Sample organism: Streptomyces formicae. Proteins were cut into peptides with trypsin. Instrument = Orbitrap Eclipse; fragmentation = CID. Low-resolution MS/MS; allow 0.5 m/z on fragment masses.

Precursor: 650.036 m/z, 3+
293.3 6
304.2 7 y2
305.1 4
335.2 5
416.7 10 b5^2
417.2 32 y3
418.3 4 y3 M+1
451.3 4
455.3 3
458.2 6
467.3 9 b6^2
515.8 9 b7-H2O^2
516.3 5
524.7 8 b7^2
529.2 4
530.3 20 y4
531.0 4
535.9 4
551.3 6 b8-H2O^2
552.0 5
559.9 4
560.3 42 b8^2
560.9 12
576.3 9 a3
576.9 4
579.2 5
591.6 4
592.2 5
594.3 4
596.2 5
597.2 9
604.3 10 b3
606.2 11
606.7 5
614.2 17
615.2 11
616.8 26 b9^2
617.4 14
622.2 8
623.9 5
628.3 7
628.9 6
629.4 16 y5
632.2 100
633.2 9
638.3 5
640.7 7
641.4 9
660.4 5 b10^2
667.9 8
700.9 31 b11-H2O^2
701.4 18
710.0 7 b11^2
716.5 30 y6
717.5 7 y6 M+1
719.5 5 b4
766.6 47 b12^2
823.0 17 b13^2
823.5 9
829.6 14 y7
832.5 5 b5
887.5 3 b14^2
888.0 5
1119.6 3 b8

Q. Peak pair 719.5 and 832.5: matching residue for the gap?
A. The gap equals 113.0 and corresponds to leucine or isoleucine (L/I), which has a residue mass of 113.1.

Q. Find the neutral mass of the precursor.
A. Neutral mass = 3 × (m/z − 1.00728) = 1947.086 Da.

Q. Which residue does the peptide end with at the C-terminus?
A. Arginine (R).

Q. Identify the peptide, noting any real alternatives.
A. {"[TMTpro]-GEIDLTDAISVLIER": "firm"}

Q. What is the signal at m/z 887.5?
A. What appears at m/z 887.5 is b14^2, namely the first 14 residues (GEIDLTDAISVLIE), charge 2+.